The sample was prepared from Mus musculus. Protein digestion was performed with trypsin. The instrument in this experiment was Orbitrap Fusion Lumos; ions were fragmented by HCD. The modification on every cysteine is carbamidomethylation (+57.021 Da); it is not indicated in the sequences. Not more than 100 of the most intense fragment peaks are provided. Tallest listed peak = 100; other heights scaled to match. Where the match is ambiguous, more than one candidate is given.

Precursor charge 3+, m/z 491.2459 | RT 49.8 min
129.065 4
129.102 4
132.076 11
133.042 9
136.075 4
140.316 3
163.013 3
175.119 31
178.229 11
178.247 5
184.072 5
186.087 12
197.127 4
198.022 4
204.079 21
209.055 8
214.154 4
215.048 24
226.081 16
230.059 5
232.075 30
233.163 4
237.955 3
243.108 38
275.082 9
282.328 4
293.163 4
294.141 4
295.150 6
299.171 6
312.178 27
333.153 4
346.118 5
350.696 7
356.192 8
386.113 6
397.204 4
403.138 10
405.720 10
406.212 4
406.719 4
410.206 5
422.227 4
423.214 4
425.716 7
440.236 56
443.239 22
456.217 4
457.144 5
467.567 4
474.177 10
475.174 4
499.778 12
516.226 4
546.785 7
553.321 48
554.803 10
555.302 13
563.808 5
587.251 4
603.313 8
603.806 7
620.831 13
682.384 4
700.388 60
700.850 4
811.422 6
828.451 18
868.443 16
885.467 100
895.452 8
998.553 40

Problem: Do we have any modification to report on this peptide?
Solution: No, there is none to report.

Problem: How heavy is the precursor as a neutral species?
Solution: 1470.716 Da, where the mass equals 3 times (m/z − 1.00728).

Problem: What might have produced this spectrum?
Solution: ACNQLGQFLQHR (confidence 0.99)

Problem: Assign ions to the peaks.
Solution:
133.04: immonium C(cam)
175.12: y1
186.09: internal GQ
204.08: a2
232.08: b2
243.11: internal NQ
275.08: internal CN
295.15: y2-NH3
299.17: internal QLG
312.18: y2
333.15: internal GQF
346.12: b3
350.70: y5++
356.19: internal NQL
403.14: internal CNQ
406.21: y6-NH3++
422.23: y3-H2O
423.21: y3-NH3
440.24: y3
443.24: y7++
457.14: b4-NH3
467.57: y11+++
474.18: b4
499.78: y8++
516.23: internal CNQL
553.32: y4
555.30: y9-NH3++
563.81: y9++
620.83: y10++
700.39: y5
700.85: y11++
811.42: y6-NH3
828.45: y6
868.44: y7-NH3
885.47: y7
998.55: y8